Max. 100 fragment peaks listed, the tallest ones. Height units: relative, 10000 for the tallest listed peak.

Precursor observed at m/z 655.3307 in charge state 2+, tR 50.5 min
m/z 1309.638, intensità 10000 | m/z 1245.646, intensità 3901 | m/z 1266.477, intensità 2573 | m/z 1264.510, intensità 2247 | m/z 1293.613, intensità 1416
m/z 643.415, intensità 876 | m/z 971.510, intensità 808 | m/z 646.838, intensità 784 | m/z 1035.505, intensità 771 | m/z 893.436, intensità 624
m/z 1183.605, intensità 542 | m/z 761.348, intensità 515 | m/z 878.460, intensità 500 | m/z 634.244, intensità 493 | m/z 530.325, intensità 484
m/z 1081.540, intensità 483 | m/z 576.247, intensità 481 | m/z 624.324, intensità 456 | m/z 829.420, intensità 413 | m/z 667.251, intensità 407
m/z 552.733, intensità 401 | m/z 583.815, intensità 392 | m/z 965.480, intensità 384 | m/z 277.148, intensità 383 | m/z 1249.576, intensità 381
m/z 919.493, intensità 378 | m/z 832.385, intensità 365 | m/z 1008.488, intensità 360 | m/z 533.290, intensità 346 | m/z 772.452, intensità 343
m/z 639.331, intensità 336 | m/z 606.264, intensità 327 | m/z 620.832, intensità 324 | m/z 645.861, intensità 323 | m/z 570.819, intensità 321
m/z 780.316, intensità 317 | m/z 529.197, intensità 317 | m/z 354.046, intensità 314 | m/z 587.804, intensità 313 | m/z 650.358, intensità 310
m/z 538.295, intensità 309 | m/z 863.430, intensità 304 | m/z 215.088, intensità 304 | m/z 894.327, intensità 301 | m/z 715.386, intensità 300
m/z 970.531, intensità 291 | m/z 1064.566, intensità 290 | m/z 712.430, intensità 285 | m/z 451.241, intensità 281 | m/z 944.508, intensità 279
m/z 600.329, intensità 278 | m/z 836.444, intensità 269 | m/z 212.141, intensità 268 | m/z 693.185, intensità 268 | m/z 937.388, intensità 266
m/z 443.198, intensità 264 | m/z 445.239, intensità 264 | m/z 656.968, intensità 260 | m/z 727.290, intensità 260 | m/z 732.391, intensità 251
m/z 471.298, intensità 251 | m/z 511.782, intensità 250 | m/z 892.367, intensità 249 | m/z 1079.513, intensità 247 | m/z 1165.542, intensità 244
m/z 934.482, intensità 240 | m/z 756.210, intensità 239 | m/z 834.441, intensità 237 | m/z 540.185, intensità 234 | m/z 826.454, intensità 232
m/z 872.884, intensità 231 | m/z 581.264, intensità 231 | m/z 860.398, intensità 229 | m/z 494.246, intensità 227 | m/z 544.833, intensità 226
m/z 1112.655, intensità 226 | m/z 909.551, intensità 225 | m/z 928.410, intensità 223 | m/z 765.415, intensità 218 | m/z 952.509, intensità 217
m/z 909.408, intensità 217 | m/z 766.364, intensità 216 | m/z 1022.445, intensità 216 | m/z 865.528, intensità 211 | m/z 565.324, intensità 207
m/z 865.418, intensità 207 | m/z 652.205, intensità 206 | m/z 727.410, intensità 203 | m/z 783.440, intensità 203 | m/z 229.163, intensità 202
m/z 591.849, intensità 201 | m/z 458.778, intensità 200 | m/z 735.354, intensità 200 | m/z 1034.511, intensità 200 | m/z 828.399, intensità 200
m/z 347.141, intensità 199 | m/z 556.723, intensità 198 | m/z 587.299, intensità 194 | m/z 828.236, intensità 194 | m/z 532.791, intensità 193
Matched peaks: 451.241 = y7-H2O++, 530.325 = y4+, 643.415 = y5+, 667.251 = b5+, 772.452 = y6+, 780.316 = b6+, 919.493 = y7+, 1022.445 = b8+, 1034.511 = y8+, 1309.638 = prec+
Hits:
1) M(ox)KDM(ox)ELELLR (confidence 90%)
PTMs: oxidation on M1 and oxidation on M4; Molecular formula: C54H96N14O19S2; Theoretical neutral mass: 1308.6418 Da; Precursor mass error: +3.9 ppm; Share of listed intensity explained: 27%; Cleavages seen: 6 of 9; Protein: Laminin subunit beta-3 (LAMB3, Q13751); Precursor neutral mass: 1308.647 Da; Order taken from the database: M1-K2, E7-L8, L9-R10

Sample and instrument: Sample source (organism): Homo sapiens. Sample details: material: esophageal biopsy. Proteins were cut into peptides with trypsin. The experiment used timsTOF Pro 2 as its mass spectrometer.